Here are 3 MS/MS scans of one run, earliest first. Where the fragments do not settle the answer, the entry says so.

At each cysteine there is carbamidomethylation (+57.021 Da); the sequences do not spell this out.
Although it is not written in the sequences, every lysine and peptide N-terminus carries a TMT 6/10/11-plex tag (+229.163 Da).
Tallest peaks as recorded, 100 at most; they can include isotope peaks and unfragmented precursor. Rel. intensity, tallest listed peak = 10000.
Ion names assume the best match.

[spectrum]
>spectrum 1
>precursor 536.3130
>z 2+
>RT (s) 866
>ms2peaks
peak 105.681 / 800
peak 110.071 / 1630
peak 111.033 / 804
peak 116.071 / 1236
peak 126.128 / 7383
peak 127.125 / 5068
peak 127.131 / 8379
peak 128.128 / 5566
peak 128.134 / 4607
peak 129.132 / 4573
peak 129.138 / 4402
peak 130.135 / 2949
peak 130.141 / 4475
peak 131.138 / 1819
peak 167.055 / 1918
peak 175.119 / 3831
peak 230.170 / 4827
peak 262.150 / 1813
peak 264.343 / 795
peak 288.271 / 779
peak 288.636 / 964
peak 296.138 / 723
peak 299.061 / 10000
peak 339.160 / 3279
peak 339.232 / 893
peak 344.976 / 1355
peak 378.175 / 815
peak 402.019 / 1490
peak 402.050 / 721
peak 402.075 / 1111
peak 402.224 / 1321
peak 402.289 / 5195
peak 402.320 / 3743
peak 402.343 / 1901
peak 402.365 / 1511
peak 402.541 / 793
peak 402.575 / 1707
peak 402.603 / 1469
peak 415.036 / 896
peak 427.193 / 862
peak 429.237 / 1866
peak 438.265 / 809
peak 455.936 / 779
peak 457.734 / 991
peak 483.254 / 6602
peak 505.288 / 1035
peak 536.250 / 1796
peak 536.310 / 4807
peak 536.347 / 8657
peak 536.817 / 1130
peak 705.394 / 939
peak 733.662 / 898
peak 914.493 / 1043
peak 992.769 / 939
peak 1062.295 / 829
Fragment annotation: none
Peptide matches: no confident match

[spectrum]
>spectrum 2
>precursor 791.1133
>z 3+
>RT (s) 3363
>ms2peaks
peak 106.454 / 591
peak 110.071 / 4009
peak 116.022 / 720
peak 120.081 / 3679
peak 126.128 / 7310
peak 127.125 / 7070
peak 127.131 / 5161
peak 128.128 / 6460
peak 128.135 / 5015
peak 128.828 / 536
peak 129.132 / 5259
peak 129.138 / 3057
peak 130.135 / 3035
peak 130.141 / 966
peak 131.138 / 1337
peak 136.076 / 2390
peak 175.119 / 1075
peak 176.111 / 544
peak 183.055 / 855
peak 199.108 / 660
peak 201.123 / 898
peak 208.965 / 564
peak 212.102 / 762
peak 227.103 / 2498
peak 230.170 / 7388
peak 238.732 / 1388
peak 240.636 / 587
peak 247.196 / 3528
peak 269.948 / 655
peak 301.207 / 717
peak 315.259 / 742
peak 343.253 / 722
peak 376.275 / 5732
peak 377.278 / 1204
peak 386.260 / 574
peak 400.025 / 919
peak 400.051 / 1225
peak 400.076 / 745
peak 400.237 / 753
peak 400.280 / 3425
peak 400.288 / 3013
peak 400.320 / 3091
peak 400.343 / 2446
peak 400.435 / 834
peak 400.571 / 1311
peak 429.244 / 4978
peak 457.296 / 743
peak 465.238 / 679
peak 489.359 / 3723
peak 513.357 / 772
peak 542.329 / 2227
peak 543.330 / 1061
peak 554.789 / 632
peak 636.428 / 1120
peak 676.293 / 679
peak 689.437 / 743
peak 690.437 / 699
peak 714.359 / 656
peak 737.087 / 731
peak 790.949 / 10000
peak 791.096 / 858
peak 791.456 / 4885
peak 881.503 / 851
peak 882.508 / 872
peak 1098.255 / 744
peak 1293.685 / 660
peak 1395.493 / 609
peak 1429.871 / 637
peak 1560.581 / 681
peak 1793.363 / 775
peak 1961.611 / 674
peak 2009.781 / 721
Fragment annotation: none
Peptide matches: no confident match

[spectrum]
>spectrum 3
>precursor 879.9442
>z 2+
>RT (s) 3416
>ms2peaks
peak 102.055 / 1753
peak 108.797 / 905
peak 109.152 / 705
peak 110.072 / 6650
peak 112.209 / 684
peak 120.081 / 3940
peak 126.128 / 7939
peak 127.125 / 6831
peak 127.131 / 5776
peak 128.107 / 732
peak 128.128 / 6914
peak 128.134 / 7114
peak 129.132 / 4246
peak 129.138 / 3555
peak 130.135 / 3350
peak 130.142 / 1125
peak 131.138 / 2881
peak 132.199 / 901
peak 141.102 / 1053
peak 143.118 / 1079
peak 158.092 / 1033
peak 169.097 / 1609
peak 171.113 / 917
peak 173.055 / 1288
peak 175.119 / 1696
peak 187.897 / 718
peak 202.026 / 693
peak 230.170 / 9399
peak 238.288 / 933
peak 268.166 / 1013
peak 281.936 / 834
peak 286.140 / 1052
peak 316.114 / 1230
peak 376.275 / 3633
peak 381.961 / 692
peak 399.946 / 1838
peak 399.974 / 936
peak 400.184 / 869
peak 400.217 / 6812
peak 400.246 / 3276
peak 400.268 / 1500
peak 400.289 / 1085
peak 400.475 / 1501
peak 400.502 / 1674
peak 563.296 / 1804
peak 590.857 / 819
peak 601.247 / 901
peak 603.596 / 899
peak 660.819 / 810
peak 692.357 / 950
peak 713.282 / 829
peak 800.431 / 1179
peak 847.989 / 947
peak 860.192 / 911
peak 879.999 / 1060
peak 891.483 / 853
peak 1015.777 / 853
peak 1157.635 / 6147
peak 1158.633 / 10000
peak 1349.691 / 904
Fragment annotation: none
Peptide matches: not identified

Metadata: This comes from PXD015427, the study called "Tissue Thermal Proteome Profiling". In terms of species, the sample is from Rattus norvegicus. Proteolysis was carried out with trypsin. Peptides were fragmented with HCD and the spectra were recorded on Q Exactive.